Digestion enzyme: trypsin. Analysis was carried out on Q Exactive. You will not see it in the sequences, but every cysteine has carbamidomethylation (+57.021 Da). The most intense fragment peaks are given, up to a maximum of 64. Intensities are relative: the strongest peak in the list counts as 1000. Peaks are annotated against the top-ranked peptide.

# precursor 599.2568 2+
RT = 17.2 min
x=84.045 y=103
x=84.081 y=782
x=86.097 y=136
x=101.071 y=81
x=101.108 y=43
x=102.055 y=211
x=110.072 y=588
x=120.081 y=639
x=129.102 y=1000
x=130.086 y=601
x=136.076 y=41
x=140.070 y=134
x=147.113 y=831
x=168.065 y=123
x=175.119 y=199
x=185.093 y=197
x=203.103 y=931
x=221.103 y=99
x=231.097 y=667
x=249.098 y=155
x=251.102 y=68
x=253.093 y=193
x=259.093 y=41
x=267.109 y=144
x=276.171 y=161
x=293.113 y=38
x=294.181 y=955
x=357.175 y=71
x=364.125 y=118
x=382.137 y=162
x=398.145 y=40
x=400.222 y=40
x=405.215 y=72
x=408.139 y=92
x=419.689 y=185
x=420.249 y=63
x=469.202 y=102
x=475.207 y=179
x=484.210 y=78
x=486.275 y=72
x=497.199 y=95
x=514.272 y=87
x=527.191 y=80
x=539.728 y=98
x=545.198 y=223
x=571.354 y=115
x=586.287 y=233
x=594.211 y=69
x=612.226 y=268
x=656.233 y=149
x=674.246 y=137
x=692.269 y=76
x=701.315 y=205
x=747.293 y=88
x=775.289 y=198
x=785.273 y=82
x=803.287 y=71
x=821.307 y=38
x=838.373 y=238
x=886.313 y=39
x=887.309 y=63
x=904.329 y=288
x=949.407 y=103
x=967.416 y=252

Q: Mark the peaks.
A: 84.05 (imm. E-H2O), 84.08 (imm. K-NH3), 101.11 (imm. K), 102.06 (imm. E), 110.07 (imm. H), 120.08 (imm. F), 129.10 (y1-H2O+), 130.09 (y1-NH3+), 136.08 (imm. Y), 147.11 (y1+), 203.10 (a2+), 231.10 (b2+), 249.10 (internal EH-H2O), 253.09 (internal HD), 259.09 (internal EE), 267.11 (internal EH), 276.17 (y2-H2O+), 293.11 (internal YE), 294.18 (y2+), 364.13 (internal EHD-H2O), 382.14 (internal EHD), 405.22 (y3-H2O+), 408.14 (internal DYE), 419.69 (y6++), 469.20 (a4+), 475.21 (y7-H2O++), 484.21 (y7++), 497.20 (b4+), 539.73 (y8-H2O++), 545.20 (internal EHDY), 586.29 (y4+), 594.21 (b5-H2O+), 612.23 (b5+), 701.32 (y5+), 747.29 (a6+), 775.29 (b6+), 838.37 (y6+), 886.31 (b7-H2O+), 904.33 (b7+), 949.41 (y7-H2O+), 967.42 (y7+)

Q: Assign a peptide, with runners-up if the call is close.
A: TEEHDYEFK
Conf.: very high, 99%

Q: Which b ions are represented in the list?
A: b2, b4, b5, b6 and b7.

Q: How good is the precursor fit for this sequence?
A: We calculate m/z 599.2566, so the error is +0.4 ppm.

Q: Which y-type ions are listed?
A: y1, y2, y4, y5, y6 and y7.